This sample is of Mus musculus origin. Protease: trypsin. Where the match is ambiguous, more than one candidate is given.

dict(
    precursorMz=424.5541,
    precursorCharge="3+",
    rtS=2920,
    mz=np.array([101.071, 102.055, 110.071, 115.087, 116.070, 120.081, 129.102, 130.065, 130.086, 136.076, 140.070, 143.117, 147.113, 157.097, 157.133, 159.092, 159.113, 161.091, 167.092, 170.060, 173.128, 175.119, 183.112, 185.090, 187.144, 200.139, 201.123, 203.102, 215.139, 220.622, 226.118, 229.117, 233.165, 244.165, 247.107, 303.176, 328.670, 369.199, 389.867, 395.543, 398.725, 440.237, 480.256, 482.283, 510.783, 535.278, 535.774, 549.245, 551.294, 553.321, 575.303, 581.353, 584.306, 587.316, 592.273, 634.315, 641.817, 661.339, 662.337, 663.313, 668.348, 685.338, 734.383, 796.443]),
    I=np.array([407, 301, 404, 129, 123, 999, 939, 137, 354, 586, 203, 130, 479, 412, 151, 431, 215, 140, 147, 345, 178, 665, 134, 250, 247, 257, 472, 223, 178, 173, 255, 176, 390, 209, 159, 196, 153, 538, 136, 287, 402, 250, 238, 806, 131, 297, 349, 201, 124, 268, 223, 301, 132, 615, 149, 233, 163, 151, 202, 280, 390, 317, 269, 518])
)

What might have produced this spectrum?
SPQYSQVIH[+57.0215]R, 90%

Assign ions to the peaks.
Q immonium = 101.071 | H immonium = 110.071 | Y immonium = 136.076 | a2 = 157.097 | y1 = 175.119 | b2 = 185.090 | y2 = 369.199 | y9+++ = 395.543 | y6++ = 398.725 | y7++ = 480.256 | y3 = 482.283 | y8-H2O++ = 535.278 | y8-NH3++ = 535.774 | y4 = 581.353 | y6 = 796.443